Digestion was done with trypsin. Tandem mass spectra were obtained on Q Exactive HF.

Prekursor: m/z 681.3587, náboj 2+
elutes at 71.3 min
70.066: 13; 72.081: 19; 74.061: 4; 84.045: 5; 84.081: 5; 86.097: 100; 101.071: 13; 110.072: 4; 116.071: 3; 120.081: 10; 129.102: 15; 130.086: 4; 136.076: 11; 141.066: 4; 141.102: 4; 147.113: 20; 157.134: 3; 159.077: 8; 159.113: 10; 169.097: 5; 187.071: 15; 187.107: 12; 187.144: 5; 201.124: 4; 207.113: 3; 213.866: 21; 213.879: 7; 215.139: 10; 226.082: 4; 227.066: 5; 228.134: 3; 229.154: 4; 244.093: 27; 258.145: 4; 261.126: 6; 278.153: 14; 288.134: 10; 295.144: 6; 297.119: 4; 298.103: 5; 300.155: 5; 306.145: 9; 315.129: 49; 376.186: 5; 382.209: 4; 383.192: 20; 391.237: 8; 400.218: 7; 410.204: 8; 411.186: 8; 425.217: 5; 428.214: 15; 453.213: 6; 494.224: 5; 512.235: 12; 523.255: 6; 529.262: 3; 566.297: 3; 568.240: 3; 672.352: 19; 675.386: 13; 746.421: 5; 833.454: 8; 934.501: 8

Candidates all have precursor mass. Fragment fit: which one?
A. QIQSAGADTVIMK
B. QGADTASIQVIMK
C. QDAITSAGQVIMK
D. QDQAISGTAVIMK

C
Matches (b and y ions) = 3 for A, 3 for B, 11 for C and 4 for D.

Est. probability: 0.99
Fragment assignments: Imm-L/I = 86.097; b3 = 315.129; b2 = 244.093; y1 = 147.113; precursor-H2O(2+) = 672.352; Imm-V = 72.081; internal DA = 187.071; y1-H2O = 129.102; b4 = 428.214; y2 = 278.153; a1 = 101.071; y6 = 675.386; b5-NH3 = 512.235; internal IT = 215.139; y9 = 934.501; internal SA = 159.077; y3 = 391.237; y8 = 833.454; b4-H2O = 410.204; b4-NH3 = 411.186; a4 = 400.218; y2-NH3 = 261.126; Imm-K-NH3 = 84.081; internal IT-CO = 187.144; internal DAI = 300.155; b3-NH3 = 298.103; b2-NH3 = 227.066; y7 = 746.421; Imm-Q-NH3 = 84.045; b3-H2O = 297.119; Imm-T = 74.061; b2-H2O = 226.082; y1-NH3 = 130.086; internal SA-H2O = 141.066; internal QV = 228.134; b5 = 529.262